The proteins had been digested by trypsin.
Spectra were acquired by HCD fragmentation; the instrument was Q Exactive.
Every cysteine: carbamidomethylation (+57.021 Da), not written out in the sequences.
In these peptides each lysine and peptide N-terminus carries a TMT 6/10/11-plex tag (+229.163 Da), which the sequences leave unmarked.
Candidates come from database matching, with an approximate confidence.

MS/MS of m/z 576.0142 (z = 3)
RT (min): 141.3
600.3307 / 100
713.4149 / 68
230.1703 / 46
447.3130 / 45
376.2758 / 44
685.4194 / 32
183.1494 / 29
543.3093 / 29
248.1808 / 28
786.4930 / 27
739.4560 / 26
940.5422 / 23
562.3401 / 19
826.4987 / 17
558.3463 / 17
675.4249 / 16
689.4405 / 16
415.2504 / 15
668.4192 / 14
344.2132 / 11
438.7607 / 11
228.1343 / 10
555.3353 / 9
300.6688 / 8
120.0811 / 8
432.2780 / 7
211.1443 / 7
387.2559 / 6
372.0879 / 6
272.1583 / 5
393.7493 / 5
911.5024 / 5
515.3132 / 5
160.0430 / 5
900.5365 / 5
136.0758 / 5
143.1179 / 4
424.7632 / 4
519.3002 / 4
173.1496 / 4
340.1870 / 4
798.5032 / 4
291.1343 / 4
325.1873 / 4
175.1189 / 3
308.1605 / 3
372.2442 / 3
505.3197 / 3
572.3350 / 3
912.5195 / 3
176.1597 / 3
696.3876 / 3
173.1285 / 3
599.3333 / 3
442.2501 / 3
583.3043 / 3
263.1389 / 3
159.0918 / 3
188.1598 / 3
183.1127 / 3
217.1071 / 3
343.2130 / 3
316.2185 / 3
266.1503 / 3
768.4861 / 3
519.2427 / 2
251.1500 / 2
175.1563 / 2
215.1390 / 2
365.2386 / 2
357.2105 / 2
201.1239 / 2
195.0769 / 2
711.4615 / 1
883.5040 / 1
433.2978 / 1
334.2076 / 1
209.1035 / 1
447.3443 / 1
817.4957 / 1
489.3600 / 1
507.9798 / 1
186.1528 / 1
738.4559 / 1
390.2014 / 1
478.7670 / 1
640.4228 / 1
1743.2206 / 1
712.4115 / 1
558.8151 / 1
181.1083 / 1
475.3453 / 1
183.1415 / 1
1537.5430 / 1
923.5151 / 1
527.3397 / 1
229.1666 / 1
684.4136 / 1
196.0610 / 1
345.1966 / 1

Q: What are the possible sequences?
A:
1) NAQGIINPIEAK 99%

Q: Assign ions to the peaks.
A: internal-PI-CO (183.1494), internal-PI (211.1443), internal-IN (228.1343), tag ion (230.1703), a1 (316.2185), internal-INP (325.1873), internal-PIE (340.1870), b1 (344.2132), y1 (376.2758), a2 (387.2559), y5(2+) (393.7493), b2 (415.2504), y2 (447.3130), a3 (515.3132), b3 (543.3093), y3-H2O (558.3463), a4 (572.3350), b4-NH3 (583.3043), b4 (600.3307), a5 (685.4194), y4 (689.4405), b5-NH3 (696.3876), b5 (713.4149), y5-H2O (768.4861), y5 (786.4930), a6 (798.5032), b6 (826.4987), y6-NH3 (883.5040), y6 (900.5365), b7-NH3 (923.5151), b7 (940.5422)

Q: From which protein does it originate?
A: Tuftelin-interacting protein 11 (TFIP11, Q9UBB9), residues 171 to 182.

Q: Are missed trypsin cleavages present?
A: It has none.

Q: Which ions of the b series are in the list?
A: b1, b2, b3, b4, b5, b6 and b7.

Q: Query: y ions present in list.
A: y1, y2, y4, y5 and y6.